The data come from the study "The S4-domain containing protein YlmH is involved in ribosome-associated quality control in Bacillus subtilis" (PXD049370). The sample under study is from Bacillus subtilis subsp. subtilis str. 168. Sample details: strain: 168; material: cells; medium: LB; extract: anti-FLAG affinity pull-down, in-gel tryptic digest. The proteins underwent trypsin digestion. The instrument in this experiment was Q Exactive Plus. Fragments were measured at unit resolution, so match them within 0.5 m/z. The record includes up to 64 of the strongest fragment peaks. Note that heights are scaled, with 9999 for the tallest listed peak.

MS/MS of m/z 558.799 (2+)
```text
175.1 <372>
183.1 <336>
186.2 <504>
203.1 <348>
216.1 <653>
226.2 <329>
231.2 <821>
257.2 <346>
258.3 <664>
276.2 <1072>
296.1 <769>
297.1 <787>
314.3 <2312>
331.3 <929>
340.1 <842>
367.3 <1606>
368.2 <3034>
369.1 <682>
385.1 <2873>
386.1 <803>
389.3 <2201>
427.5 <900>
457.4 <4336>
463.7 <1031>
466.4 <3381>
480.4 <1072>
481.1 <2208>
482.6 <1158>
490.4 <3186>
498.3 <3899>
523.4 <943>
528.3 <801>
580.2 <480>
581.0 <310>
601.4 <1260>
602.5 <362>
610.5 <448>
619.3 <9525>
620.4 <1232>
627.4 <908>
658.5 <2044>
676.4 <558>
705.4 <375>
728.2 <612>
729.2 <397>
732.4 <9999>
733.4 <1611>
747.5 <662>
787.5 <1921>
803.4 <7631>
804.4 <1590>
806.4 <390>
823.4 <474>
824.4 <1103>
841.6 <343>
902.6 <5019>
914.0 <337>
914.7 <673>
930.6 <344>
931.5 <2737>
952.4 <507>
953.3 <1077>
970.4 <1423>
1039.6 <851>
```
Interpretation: ANQAIQ(deam)TLEK - 0.99
Modified residues: deamidation on Q6
Formula: C47H81N13O18
Explained intensity: 75%
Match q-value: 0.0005
Source protein: DNA integrity scanning protein DisA (disA, P37573)
Location: 156-165
Observed mass: 1115.583 Da
Order taken from the database: none
Peak labels:
186.2 → b2
258.3 → y2-H2O
276.2 → y2
296.1 → b3-H2O
297.1 → b3-NH3
314.3 → b3
368.2 → b4-NH3
369.1 → b4-NH3 isotope
385.1 → b4
386.1 → b4 isotope
389.3 → y3
457.4 → y8-H2O 2+
466.4 → y8 2+
480.4 → b5-H2O
481.1 → b5-NH3
490.4 → y4
498.3 → b5
523.4 → y9 2+
601.4 → y5-H2O
602.5 → y5-H2O isotope
619.3 → y5
620.4 → y5 isotope
627.4 → b6
728.2 → b7
732.4 → y6
733.4 → y6 isotope
803.4 → y7
804.4 → y7 isotope
823.4 → b8-H2O
824.4 → b8-NH3
841.6 → b8
931.5 → y8
952.4 → b9-H2O
953.3 → b9-NH3
970.4 → b9